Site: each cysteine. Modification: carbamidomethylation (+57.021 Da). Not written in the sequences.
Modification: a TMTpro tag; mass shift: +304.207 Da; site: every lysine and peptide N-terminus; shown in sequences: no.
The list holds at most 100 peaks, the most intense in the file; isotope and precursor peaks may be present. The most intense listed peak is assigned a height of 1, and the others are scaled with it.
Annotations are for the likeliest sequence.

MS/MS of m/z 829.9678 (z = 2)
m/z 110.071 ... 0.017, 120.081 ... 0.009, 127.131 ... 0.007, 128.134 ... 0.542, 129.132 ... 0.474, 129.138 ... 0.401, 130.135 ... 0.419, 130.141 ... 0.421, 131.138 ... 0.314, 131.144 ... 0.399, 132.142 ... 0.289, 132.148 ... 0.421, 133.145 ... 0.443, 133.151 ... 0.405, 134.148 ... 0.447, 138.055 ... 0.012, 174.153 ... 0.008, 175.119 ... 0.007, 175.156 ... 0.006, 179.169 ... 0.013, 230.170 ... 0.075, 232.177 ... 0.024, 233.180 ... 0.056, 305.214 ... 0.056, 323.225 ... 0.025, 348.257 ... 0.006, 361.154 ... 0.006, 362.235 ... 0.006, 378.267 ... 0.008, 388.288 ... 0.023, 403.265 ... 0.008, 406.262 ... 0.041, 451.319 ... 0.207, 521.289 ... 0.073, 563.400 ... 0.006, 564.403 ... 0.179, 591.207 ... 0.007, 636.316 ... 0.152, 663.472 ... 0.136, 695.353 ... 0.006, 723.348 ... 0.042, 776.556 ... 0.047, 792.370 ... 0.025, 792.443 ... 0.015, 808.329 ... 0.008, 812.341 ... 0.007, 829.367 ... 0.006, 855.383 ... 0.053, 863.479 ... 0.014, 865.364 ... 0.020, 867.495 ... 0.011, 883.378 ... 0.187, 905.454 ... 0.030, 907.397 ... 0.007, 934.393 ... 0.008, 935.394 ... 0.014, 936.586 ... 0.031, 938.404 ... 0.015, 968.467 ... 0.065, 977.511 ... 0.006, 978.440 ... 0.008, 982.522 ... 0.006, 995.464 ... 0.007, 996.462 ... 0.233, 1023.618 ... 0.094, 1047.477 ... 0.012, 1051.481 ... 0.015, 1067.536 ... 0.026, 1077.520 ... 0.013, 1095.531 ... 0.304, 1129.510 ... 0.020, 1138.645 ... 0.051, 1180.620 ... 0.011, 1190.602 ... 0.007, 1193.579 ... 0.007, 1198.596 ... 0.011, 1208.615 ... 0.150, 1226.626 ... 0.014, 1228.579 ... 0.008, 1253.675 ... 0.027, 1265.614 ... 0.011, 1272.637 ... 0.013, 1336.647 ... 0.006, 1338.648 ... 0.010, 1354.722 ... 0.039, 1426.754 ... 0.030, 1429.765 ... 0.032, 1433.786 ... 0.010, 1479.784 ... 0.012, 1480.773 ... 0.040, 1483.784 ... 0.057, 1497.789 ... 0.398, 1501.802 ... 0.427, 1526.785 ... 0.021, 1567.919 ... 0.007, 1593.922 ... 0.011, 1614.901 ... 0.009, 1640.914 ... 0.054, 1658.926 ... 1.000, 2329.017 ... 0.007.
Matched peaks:
127.131: tag reporter
128.134: tag reporter
129.132: tag reporter
129.138: tag reporter
130.135: tag reporter
130.141: tag reporter
131.138: tag reporter
131.144: tag reporter
132.142: tag reporter
132.148: tag reporter
133.145: tag reporter
133.151: tag reporter
134.148: tag reporter
305.214: intact tag
361.154: int SCI
378.267: a1
406.262: b1
451.319: y1
521.289: b2
564.403: y2
636.316: b3
663.472: y3
695.353: a4
723.348: b4
776.556: y4
855.383: a5
865.364: b5-H2O
883.378: b5
936.586: y5
968.467: a6
996.462: b6
1023.618: y6
1067.536: a7
1077.520: b7-H2O
1095.531: b7
1138.645: y7
1180.620: a8
1190.602: b8-H2O
1208.615: b8
1253.675: y8
1658.926: precursor
Top hit: TDDSCIVLK
Chance of being right: 0.99
Not ruled out: nothing close
Formula: C59[13C]14H125N13[15N]4O23S
Monoisotopic mass: 1657.9206 Da
Mass error: +0.3 ppm
Cleavages seen: 8 of 8
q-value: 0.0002

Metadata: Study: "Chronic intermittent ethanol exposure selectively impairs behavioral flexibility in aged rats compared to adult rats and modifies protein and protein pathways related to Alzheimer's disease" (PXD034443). The sample comes from Rattus norvegicus. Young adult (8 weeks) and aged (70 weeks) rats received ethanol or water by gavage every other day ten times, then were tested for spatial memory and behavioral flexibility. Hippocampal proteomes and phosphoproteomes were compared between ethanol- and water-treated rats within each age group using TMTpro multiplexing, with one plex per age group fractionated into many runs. The sample: material: hippocampus; time: aged (70 weeks old at start); tmt mix: ethanol gavage and water gavage rats; fraction: 23. Proteins were cut into peptides with trypsin. Acquisition was done on Q Exactive HF.